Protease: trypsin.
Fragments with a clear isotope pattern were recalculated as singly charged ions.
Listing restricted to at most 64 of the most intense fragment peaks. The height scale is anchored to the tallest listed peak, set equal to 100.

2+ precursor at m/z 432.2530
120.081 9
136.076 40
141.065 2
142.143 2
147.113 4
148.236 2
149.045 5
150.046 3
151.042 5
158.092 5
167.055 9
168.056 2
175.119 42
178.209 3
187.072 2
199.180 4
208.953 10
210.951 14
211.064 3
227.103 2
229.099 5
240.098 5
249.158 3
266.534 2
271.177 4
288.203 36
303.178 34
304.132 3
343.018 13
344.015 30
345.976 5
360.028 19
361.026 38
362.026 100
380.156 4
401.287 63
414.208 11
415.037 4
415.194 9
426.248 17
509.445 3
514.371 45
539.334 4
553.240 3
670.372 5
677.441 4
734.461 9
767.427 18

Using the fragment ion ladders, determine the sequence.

The neutral mass calculated from the precursor m/z 432.2530 and charge 2+ is 862.491 Da.

Reading from the C-terminal end, the y series starts at water plus a proton (19.018):
y1 175.119: +156.101 = R
y2 288.203: +113.084 = L/I
y3 401.287: +113.084 = L/I
y4 514.371: +113.084 = L/I
y5 677.441: +163.070 = Y
y6 734.461: +57.020 = G
Step from the last y ion to MH+: 129.04 = E

Matched peptide: EGYLIIR. Calculated mass: 862.491 Da. The ladders do not distinguish L from I.

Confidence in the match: 99%
Peak labels:
- Y immonium, 136.076
- y1-NH3, 158.092
- y1, 175.119
- b2, 187.072
- y2-NH3, 271.177
- y2, 288.203
- y3, 401.287
- y4, 514.371
- y5, 677.441
- y6, 734.461